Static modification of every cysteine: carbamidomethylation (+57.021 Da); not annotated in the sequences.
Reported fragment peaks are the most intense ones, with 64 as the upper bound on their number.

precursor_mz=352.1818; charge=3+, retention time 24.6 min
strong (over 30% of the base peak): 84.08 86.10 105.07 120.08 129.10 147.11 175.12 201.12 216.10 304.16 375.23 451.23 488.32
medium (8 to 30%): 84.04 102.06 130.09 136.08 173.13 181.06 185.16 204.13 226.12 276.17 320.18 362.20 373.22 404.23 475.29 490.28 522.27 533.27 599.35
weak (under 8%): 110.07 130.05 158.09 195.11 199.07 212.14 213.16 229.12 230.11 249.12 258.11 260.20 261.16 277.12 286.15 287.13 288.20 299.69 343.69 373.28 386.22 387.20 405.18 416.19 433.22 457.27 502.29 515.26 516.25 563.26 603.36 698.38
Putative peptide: KFQEAFER (confidence 0.99)
Modifications: none
Molecular formula: C48H71N13O14
Theoretical neutral mass: 1053.5243 Da
Bonds covered: 6 of 7
Measured neutral mass: 1053.524 Da
Peaks accounted for:
* 84.04 = imm. E-H2O
* 84.08 = imm. K-NH3
* 102.06 = imm. E
* 120.08 = imm. F
* 158.09 = y1-NH3
* 175.12 = y1
* 226.12 = y3++
* 276.17 = b2
* 286.15 = y2-H2O
* 287.13 = y2-NH3
* 304.16 = y2
* 386.22 = b3-H2O
* 387.20 = b3-NH3
* 404.23 = b3
* 405.18 = internal-FQE
* 433.22 = y3-H2O
* 451.23 = y3
* 515.26 = b4-H2O
* 516.25 = b4-NH3
* 522.27 = y4
* 533.27 = b4

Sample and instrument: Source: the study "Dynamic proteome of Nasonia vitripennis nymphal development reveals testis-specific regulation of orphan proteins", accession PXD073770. The sample was obtained from Nasonia vitripennis. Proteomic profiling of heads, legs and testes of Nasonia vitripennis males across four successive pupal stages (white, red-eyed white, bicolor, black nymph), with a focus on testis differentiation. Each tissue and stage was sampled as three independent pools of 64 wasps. Proteins were subjected to digestion with trypsin. Spectra from Q Exactive HF.